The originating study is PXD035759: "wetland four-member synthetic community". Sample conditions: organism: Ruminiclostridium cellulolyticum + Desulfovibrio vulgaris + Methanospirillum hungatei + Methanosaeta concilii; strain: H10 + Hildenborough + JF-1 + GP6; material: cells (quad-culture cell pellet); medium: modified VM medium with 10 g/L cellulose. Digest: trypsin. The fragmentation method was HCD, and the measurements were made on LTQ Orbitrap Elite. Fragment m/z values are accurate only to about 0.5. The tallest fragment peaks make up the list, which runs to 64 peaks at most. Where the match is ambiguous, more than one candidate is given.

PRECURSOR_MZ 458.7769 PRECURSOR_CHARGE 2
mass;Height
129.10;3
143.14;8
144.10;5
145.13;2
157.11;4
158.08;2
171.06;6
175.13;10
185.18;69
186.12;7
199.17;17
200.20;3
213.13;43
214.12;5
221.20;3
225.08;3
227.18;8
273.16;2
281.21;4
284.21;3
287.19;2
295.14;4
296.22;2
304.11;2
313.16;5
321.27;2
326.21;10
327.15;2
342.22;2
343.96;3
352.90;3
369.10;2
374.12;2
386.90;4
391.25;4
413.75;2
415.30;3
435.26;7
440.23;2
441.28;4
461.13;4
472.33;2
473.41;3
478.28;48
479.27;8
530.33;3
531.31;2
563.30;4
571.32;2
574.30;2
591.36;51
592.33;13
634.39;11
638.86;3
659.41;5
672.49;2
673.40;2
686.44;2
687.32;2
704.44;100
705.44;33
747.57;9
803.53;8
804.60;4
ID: LVIISSER
Reliability: almost certain
Mods: none; Theoretical neutral mass: 915.5389 Da; Cleavages seen: 6 of 7; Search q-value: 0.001; From protein: Type IV pilus assembly protein PilO (Ccel_2406, B8I5K0); Organism: Ruminiclostridium cellulolyticum; Stretches of unproven order: S6-E7
Ions assigned:
m/z 704.44: y6
m/z 185.18: a2
m/z 591.36: y5
m/z 478.28: y4
m/z 213.13: b2
m/z 705.44: y6 M+1
m/z 592.33: y5 M+1
m/z 326.21: b3
m/z 175.13: y1
m/z 803.53: y7
m/z 479.27: y4 M+1
m/z 157.11: y1-H2O
m/z 391.25: y3
m/z 804.60: y7 M+1
m/z 686.44: y6-H2O